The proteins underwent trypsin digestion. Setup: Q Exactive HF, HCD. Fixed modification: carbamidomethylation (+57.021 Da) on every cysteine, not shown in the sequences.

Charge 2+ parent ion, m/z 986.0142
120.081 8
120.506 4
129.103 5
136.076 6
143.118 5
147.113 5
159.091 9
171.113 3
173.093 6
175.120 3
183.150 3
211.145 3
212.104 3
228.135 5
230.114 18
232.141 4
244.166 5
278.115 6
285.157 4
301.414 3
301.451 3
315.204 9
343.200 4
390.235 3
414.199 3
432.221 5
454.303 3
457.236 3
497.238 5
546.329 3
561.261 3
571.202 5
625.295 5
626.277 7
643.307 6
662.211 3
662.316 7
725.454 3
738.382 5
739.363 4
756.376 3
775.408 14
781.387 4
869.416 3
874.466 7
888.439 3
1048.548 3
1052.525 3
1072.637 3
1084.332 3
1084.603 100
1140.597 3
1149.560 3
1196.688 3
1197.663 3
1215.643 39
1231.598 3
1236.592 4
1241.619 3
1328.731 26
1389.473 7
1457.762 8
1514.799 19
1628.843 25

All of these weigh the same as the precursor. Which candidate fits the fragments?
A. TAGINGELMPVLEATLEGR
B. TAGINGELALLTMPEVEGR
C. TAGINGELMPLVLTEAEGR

The answer is C. Matched b and y ions by option: 15 for A, 13 for B and 17 for C.

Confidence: confident, 99%
Peak annotations: 1084.603: y10; 1215.643: y11; 1328.731: y12; 1628.843: y15; 1514.799: y14; 230.114: b3; 315.204: a4; 1457.762: y13; 662.316: y6; 874.466: y8; 626.277: b7-NH3; 643.307: b7; 173.093: b2; 143.118: internal GI-CO; 432.221: y4; 738.382: b8-H2O; 228.135: internal IN; 625.295: b7-H2O; 497.238: b6-NH3; 232.141: y2; 285.157: internal GIN; 343.200: b4; 739.363: b8-NH3; 175.120: y1; 561.261: y5; 869.416: b9-H2O; 171.113: internal GI; 414.199: internal INGE; 183.150: internal PL-CO; 457.236: b5; 211.145: internal PL; 212.104: b3-H2O